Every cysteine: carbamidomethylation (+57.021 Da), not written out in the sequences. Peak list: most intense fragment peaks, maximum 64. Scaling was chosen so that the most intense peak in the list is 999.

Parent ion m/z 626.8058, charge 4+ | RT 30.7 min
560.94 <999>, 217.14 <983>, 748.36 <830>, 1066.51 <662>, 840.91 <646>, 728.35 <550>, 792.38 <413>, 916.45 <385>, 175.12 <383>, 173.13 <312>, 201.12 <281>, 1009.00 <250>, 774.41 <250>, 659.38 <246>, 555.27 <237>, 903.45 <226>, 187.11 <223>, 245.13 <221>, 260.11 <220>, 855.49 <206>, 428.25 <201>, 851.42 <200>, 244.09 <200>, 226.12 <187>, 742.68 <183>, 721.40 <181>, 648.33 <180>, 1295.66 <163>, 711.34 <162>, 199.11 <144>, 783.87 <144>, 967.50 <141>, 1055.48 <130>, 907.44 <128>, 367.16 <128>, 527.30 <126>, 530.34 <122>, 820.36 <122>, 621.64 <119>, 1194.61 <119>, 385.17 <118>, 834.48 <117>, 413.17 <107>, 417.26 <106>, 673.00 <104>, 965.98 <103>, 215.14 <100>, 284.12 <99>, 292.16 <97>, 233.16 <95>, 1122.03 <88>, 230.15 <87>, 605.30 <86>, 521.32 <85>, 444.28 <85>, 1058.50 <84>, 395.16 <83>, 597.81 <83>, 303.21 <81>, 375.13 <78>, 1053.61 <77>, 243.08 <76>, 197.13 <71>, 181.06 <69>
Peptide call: IMQDSVEDYKTKYEDEINKR
P(correct): 0.99
Mods: none; Formula: C107H170N28O39S; Theoretical neutral mass: 2503.1901 Da; Error: +1.6 ppm; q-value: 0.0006; Source protein: KRT4 protein (KRT4, A4IFP2); Location: 225-244; Protein's organism: Bos taurus; Neutral mass: 2503.194 Da; Order not shown by the fragments: I1-M2, S5-E7, D8-K10
Ion assignments:
| m/z | ion |
|---|---|
| 175.12 | y1 |
| 217.14 | a2 |
| 245.13 | b2 |
| 303.21 | y2 |
| 375.13 | int(MQD) |
| 417.26 | y3 |
| 530.34 | y4 |
| 597.81 | y9++ |
| 648.33 | y10++ |
| 659.38 | y5 |
| 673.00 | y16+++ |
| 711.34 | y17+++ |
| 774.41 | y6 |
| 792.38 | b13-H2O++ |
| 851.42 | y13++ |
| 903.45 | y7 |
| 1009.00 | y16++ |
| 1066.51 | y8 |
| 1122.03 | y18-NH3++ |
| 1194.61 | y9 |
| 1295.66 | y10 |

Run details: Protease for the digest: trypsin. Note that the instrument was Q Exactive HF.